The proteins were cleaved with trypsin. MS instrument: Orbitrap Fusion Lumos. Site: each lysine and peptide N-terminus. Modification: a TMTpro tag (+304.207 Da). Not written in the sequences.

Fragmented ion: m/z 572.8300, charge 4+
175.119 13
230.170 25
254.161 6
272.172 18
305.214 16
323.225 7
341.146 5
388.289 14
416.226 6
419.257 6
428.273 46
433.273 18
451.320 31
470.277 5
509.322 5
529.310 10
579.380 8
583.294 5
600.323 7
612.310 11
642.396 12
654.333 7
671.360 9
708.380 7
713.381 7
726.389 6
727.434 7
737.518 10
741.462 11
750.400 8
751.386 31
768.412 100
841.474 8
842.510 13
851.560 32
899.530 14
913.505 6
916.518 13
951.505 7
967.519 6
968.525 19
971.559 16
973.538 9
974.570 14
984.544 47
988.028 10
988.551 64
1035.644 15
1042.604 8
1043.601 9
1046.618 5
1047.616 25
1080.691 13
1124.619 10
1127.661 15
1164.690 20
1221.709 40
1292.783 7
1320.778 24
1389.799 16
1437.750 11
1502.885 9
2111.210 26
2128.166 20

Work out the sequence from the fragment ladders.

A precursor at m/z 572.8300 with charge 4+ means a neutral mass of 2287.291 Da.

Take water plus a proton (19.018) as the start and read the y series from the C-terminus:
y1 175.119: +156.101 = R
y2 272.172: +97.053 = P
y3 428.273: +156.101 = R
y5 600.323: +172.050 = a gap (could be D + G, in either order)
y6 671.360: +71.037 = A
y7 768.412: +97.052 = P
y9 968.525: +200.113 = a gap (could be L/I + S, or T + V, in either order)
y? 1124.619: +156.094 = a gap (could be R, or G + V, in either order)
y? 1437.750: +313.131 = a gap (residues unknown)
End of the y ladder to MH+: 850.55 = a gap (could be K(+304.21) + N, after taking off the terminal +304.21, in either order)

b series, N-terminal end first, starting from the mass of a proton (1.007):
b1 737.518: +736.511 = K(+304.21) with the terminal +304.21
b2 851.560: +114.042 = N
b4 1035.644: +184.084 = a gap (could be P + S, in either order)
b5 1164.690: +129.046 = E
b6 1221.709: +57.019 = G
b7 1320.778: +99.069 = V

Reading, N- to C-terminus: KN{184.084}EGV{200.113}PA{172.050}RPR (unresolved stretches are given as masses).

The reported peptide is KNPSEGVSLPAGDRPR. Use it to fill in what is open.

The gap of 184.084 is PS, calculated 184.085.
The gap of 200.113 is SL, calculated 200.116.
The gap of 172.050 is GD, calculated 172.048.
Peptide mass: 2287.289 Da (calculated).

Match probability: 0.99
Marked peaks: 175.119: y1, 254.161: y2-H2O, 272.172: y2, 305.214: whole tag, 341.146: int(PAGD), 428.273: y3, 509.322: b4-H2O^2+, 583.294: y5-NH3, 600.323: y5, 654.333: y6-NH3, 671.360: y6, 737.518: b1, 750.400: y7-H2O, 751.386: y7-NH3, 768.412: y7, 851.560: b2, 951.505: y9-NH3, 968.525: y9, 1035.644: b4, 1124.619: y11, 1164.690: b5, 1221.709: b6, 1292.783: a7, 1320.778: b7, 1389.799: b8-H2O, 1437.750: y14, 1502.885: b9-H2O